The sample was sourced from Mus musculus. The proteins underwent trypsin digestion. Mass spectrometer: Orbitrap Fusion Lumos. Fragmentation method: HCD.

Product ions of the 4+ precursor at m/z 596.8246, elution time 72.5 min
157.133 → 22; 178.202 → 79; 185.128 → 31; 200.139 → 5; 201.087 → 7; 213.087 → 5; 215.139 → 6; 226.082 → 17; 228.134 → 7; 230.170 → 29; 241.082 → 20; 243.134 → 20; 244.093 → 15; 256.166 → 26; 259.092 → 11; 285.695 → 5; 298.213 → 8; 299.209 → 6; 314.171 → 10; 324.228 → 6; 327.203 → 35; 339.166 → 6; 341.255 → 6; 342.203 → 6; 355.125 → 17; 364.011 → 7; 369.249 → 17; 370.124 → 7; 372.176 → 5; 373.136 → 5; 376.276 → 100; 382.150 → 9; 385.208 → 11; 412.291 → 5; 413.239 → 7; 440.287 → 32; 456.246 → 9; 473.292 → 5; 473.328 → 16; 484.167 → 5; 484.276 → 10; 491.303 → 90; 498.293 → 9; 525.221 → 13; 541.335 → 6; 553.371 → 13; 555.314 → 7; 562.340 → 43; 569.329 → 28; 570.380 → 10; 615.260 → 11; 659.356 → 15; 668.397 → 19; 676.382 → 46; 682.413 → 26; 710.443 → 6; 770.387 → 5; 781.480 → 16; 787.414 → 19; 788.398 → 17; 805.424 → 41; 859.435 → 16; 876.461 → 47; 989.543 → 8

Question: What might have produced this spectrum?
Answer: {"IAIAALEVLEEENLAENADK(tmt)": 0.99}

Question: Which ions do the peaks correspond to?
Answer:
y1: 376.28
y2: 491.30
y6: 876.46
y4: 676.38
y3: 562.34
y5: 805.42
int. AIAA: 327.20
b5: 440.29
b2: 185.13
whole tag: 230.17
int. AIA: 256.17
b7: 682.41
a2: 157.13
int. LE: 243.13
int. EE-H2O: 241.08
y5-H2O: 787.41
y5-NH3: 788.40
int. EN-H2O: 226.08
b4: 369.25
int. EEN-H2O: 355.13
b8: 781.48
y6-NH3: 859.44
y4-NH3: 659.36
int. EN: 244.09
b6: 553.37
int. AALE: 385.21
int. EE: 259.09
int. ALE: 314.17
b3: 298.21
y7: 989.54
int. AE: 201.09
int. ALEV: 413.24
int. NL: 228.13
a4: 341.26
int. LE-CO: 215.14
int. LEV: 342.20
int. EEN: 373.14
int. NL-CO: 200.14
a5: 412.29
y2-H2O: 473.29
int. LEE: 372.18